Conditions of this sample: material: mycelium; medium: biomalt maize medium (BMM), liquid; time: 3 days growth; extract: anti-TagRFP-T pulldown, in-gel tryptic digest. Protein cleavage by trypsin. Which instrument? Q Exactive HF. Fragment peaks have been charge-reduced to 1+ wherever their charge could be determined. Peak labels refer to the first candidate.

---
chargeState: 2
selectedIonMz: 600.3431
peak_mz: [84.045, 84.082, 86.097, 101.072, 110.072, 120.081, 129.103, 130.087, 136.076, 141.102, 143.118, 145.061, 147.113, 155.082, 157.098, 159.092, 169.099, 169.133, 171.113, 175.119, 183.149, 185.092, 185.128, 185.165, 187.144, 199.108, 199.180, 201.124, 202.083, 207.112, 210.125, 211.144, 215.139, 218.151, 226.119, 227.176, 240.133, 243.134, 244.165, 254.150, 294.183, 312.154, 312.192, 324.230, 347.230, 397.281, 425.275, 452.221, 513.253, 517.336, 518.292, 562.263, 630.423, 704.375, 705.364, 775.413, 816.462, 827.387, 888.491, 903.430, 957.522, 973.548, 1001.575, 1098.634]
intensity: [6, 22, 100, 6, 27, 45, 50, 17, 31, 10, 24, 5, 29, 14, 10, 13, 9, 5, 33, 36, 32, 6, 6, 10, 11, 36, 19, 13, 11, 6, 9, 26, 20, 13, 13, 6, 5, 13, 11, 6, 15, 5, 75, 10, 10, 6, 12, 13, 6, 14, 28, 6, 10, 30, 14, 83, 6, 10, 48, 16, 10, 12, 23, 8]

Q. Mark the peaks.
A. 147.113: y1 +K | 218.151: y2 +A | 518.292: y6 | 704.375: y7 +W | 775.413: y8 +A | 888.491: y9 +I | 1001.575: y10 +L | 1098.634: y11 +P | 199.108: b2 +TP | 312.192: b3 +L | 425.275: b4 +I | 129.103: y1-18 | 130.087: y1-17 | 201.124: y2-17 | 294.183: b3-18 | 171.113: a2 | 397.281: a4 | 145.061: internal GS | 157.098: internal GV | 183.149: internal PL-28 | 185.128: internal IA | 199.180: internal LI-28 | 202.083: internal GSG | 211.144: internal PL | 227.176: internal LI | 324.230: internal PLI | 84.082: immonium K-17 | 86.097: immonium L/I | 159.092: immonium W

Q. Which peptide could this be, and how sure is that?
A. TPLIAWGSGVAK, 0.99